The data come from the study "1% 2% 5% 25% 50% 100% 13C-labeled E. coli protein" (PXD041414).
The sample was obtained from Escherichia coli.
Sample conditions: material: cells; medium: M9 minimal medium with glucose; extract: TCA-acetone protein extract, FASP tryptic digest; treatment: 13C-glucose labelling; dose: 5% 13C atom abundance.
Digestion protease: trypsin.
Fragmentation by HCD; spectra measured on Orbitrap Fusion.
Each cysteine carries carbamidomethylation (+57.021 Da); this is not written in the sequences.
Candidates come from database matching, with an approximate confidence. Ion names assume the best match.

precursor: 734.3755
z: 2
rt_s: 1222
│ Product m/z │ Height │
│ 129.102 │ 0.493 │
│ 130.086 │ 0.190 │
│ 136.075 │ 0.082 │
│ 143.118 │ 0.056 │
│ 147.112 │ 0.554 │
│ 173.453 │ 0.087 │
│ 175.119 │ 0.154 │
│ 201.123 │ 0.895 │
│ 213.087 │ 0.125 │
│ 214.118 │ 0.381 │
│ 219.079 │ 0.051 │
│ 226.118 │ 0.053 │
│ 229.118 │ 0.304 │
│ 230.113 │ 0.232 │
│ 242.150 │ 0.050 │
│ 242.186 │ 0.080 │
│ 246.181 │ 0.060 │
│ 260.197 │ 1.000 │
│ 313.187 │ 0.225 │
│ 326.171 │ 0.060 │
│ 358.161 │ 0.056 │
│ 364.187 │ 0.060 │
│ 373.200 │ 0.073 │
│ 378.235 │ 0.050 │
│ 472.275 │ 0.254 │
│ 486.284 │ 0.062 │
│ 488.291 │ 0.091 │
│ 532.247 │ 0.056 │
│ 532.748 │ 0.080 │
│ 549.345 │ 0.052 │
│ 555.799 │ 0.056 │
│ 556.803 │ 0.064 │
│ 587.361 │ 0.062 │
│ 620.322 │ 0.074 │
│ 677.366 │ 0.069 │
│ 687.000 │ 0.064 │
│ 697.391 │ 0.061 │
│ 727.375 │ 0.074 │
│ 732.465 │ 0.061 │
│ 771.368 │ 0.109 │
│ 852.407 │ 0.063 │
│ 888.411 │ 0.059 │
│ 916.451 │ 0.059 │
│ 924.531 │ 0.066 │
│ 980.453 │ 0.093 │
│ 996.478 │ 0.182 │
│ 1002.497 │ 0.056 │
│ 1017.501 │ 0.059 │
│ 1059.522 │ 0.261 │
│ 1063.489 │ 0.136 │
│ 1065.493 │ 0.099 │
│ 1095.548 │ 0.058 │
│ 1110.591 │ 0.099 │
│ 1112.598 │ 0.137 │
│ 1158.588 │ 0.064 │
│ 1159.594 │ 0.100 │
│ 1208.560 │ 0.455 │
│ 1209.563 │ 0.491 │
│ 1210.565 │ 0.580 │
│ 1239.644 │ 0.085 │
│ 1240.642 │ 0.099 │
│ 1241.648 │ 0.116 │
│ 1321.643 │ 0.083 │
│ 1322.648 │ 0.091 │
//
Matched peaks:
| m/z | ion |
|---|---|
| 147.11 | y1 +K |
| 260.20 | y2 +I |
| 472.28 | y4 +PD |
| 697.39 | y6 +PQ |
| 924.53 | y8 +AR |
| 1110.59 | y10 +GE |
| 555.80 | y10++ |
| 1239.64 | y11 +E |
| 620.32 | y11++ |
| 229.12 | b2 +DI |
| 358.16 | b3 +E |
| 771.37 | b7 |
| 996.48 | b9 +PQ |
| 1208.56 | b11 +PD |
| 1321.64 | b12 +I |
| 129.10 | y1-H2O |
| 130.09 | y1-NH3 |
| 242.19 | y2-H2O |
| 201.12 | a2 |
| 213.09 | internal PD |
| 226.12 | internal PQ |
| 326.17 | internal PDI |
| 1209.56 | b11 13C |
| 1210.57 | b11 13C2 |
| 1240.64 | y11 13C |
| 1241.65 | y11 13C2 |
| 1322.65 | b12 13C |
Putative peptide: DIEGEARPQPDIK (confidence 99%)
Monoisotopic mass: 1466.7365 Da
Mass error: -0.1 ppm
Matched intensity: 65%
Cleavages seen: 7 of 12